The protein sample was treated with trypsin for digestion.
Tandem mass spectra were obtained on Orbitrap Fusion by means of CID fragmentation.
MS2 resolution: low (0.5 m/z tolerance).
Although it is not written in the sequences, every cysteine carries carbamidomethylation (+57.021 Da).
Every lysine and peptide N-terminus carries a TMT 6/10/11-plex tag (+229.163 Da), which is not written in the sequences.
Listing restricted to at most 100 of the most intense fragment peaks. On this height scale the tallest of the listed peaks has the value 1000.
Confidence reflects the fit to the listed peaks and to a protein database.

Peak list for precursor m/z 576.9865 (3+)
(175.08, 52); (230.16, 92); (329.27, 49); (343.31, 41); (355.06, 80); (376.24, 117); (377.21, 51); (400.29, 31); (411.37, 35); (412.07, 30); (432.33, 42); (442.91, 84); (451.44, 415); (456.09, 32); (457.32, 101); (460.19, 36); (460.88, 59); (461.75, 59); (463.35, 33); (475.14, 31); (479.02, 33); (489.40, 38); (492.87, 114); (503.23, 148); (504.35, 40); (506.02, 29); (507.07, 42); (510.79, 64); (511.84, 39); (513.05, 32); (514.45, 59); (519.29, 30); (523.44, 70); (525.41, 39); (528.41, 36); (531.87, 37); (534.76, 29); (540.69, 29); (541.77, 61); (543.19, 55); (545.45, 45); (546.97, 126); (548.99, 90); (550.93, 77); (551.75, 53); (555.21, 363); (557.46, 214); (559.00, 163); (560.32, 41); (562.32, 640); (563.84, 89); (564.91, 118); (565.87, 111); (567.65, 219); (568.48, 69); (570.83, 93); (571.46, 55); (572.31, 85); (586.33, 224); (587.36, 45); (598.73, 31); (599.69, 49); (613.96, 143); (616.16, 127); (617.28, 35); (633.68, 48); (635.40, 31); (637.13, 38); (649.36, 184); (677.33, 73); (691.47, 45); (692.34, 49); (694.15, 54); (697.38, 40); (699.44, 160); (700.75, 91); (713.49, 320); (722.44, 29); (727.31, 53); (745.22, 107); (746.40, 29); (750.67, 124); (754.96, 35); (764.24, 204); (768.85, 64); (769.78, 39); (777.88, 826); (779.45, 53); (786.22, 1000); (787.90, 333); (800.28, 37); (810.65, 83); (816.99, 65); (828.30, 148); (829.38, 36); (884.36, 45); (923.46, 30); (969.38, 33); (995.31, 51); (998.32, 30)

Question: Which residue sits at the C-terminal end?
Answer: That is arginine (R).

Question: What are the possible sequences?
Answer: {"VQELERELAQER": "high"}

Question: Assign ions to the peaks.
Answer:
ion	m/z
y1	175.08
y4	503.23
y5	616.16
y6	745.22
y7^2+	451.44
y9^2+	572.31
y11^2+	700.75
b1	329.27
b2	457.32
b3	586.33
b4	699.44
b5	828.30
b6^2+	492.87
b7^2+	557.46
b8^2+	613.96
b9^2+	649.36
b10^2+	713.49
b11^2+	777.88
y4 isotope	504.35
b3 isotope	587.36
y5 isotope	617.28
y6 isotope	746.40
b5 isotope	829.38

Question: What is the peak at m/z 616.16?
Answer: mz=616.16; ion=y5; description=the last 5 residues (LAQER), charge 1+

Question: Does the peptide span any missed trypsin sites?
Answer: The peptide has 1, after R6.

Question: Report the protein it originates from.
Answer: Ubiquitin-like modifier-activating enzyme 5 (UBA5, Q9GZZ9), residues 12 to 23.